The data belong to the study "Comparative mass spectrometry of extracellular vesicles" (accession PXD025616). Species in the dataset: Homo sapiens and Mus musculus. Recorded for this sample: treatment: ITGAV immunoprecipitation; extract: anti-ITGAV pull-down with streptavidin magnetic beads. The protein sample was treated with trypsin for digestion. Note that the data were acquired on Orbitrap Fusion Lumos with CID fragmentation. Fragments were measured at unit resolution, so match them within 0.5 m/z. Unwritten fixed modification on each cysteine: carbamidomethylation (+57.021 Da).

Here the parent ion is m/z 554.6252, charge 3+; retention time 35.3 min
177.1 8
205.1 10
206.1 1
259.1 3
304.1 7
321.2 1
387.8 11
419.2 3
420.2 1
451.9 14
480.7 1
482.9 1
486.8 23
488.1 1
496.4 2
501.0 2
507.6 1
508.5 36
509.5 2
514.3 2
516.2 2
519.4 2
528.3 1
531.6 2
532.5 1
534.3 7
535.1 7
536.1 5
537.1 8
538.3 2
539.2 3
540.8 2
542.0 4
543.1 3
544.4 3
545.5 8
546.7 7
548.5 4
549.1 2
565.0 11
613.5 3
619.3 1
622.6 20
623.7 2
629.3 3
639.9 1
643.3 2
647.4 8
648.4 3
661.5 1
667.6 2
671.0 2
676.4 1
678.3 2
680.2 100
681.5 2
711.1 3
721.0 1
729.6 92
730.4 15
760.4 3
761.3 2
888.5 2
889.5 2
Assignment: GFVDDIIQPSSTRAR (99%)
Chemical formula: C71H116N22O24; Monoisotopic mass: 1660.8533 Da; Intensity explained: 75%; Backbone bonds with an ion: 7 of 14; Precursor neutral mass: 1660.854 Da; Order not fixed by the main ion series: G1-F2, P9-R15
Matched peaks:
* 177.1 = a2
* 205.1 = b2
* 304.1 = b3
* 387.8 = y7 2+
* 419.2 = b4
* 451.9 = y8 2+
* 486.8 = y13 3+
* 508.5 = y9 2+
* 534.3 = b5
* 565.0 = y10 2+
* 622.6 = y11 2+
* 629.3 = b6-H2O
* 647.4 = b6
* 648.4 = b6 iso1
* 680.2 = y12 2+
* 729.6 = y13 2+
* 760.4 = b7
* 761.3 = b7 iso1
* 888.5 = b8
* 889.5 = b8 iso1